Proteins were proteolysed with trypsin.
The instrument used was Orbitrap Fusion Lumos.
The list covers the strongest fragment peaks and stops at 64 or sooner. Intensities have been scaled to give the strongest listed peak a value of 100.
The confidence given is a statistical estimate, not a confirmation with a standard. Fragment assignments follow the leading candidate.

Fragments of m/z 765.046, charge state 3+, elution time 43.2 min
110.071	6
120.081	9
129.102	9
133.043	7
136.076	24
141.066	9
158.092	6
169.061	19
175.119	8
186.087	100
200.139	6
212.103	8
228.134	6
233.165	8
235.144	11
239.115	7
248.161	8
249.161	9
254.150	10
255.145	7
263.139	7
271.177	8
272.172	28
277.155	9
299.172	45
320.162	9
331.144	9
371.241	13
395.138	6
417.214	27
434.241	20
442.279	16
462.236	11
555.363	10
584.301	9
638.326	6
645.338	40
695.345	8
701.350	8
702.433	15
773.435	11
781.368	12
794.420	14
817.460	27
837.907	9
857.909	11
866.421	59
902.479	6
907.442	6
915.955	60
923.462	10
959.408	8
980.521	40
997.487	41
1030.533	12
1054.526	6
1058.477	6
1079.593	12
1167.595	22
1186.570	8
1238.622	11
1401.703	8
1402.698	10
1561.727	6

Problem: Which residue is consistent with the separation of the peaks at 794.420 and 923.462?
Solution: A residue mass of 129.043, that of glutamate (E), matches the observed gap of 129.042.

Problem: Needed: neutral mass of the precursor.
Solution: 2292.116 Da, where the mass equals 3 times (m/z − 1.00728).

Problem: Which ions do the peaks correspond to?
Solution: 175.119 y1, 272.172 y2, 371.241 y3, 442.279 y4, 555.363 y5, 702.433 y6, 817.460 y7, 980.521 y8, 1079.593 y9, 239.115 b2, 638.326 b6, 695.345 b7, 794.420 b8, 923.462 b9, 462.236 b9++, 158.092 y1-NH3, 255.145 y2-NH3, 110.071 immonium H, 120.081 immonium F, 136.076 immonium Y

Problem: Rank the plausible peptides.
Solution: THLTANGVEGSM(ox)VYDFLAVPR (99%)

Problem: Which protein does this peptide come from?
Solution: Aerotolerance regulator BatD (CTM59_10250, A0A2M8TKN8), residues 355 to 375; it is shared, with other genes numbering 13.

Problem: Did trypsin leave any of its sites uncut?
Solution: No missed cleavages.